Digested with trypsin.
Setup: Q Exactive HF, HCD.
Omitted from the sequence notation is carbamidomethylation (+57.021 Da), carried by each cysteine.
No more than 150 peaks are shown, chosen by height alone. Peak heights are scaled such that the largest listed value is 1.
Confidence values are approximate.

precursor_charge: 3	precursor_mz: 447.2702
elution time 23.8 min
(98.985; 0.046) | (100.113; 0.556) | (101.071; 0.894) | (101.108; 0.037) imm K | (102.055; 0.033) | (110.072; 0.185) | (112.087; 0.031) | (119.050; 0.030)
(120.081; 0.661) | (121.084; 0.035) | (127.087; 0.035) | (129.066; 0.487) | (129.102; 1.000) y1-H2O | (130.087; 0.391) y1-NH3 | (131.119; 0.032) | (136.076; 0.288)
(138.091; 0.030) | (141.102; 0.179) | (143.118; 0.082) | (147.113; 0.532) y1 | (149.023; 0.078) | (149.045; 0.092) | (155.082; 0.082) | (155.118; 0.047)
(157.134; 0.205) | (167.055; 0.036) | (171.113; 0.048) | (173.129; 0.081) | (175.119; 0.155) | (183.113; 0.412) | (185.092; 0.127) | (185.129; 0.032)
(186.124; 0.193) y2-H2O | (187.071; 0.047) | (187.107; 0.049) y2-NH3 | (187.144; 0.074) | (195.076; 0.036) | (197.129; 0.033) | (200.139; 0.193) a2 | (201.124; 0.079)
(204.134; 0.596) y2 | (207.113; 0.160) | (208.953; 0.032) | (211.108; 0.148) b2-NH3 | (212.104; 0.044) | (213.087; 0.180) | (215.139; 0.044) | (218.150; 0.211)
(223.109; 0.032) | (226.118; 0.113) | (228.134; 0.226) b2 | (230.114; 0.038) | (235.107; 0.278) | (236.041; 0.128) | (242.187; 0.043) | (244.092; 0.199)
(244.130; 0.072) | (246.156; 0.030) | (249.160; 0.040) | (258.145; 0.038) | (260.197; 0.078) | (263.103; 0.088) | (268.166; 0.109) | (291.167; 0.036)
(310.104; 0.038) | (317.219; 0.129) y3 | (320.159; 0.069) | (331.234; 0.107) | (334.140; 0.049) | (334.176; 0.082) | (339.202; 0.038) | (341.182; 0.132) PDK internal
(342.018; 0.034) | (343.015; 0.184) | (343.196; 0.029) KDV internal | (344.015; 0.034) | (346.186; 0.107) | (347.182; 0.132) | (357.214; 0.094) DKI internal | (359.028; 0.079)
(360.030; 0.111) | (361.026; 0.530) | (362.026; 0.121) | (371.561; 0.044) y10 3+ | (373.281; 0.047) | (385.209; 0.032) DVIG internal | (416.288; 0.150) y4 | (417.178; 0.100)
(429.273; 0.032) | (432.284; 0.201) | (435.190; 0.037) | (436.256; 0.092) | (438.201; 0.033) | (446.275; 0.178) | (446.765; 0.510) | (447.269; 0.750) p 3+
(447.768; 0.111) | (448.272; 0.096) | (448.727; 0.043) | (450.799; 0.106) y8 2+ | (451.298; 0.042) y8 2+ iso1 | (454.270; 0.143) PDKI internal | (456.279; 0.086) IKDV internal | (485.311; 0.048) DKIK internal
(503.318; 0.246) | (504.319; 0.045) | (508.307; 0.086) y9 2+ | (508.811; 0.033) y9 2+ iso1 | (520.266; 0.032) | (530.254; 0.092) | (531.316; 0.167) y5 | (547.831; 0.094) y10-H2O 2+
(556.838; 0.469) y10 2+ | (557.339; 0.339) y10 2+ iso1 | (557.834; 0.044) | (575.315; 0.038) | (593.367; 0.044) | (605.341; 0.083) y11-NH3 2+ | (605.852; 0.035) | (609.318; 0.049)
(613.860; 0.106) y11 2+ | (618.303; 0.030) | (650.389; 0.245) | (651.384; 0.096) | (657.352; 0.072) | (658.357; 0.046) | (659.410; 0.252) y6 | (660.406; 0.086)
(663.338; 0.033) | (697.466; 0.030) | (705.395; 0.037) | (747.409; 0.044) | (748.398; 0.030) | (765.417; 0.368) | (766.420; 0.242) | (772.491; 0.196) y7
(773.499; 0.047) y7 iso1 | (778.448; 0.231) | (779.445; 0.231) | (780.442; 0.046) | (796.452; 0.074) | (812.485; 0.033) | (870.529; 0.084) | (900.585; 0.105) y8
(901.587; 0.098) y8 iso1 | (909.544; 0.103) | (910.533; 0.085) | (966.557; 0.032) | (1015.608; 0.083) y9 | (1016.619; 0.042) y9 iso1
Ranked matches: {"INPDKIKDVIGK": 0.99}
Precursor error: +1.2 ppm
Matched intensity: 35%
Bond coverage: 11 of 11
Residues the ladder does not order: none